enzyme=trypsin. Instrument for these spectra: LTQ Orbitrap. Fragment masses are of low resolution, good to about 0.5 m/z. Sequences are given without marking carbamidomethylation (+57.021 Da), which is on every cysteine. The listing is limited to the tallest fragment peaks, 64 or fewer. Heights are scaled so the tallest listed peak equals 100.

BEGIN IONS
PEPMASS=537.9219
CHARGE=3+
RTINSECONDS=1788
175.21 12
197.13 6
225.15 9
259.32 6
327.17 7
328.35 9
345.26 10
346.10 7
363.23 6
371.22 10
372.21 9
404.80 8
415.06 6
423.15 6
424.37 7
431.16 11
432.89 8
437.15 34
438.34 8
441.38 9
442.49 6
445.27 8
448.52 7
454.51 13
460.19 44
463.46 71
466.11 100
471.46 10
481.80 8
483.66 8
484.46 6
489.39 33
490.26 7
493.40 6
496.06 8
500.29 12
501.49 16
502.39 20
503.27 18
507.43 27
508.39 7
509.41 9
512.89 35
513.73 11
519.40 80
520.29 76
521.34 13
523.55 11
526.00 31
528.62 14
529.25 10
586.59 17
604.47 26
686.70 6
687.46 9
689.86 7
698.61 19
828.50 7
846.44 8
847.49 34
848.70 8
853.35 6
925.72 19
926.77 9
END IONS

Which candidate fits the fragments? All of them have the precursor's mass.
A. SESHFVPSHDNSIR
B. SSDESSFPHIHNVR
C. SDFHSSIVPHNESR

A, i.e. SESHFVPSHDNSIR. b and y ions with a match: 13 for A, 2 for B and 3 for C.

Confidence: confident, 99%
Annotation: 175.21 -> y1 | 489.39 -> y4 | 604.47 -> y5 | 828.50 -> y7 | 415.06 -> y7^2 | 925.72 -> y8 | 463.46 -> y8^2 | 512.89 -> y9^2 | 586.59 -> y10^2 | 437.15 -> y11^3 | 698.61 -> y12^2 | 466.11 -> y12^3 | 441.38 -> b4 | 687.46 -> b6 | 471.46 -> y4-H2O | 454.51 -> y8-H2O^2 | 496.06 -> b9-H2O^2 | 490.26 -> y4 13C | 926.77 -> y8 13C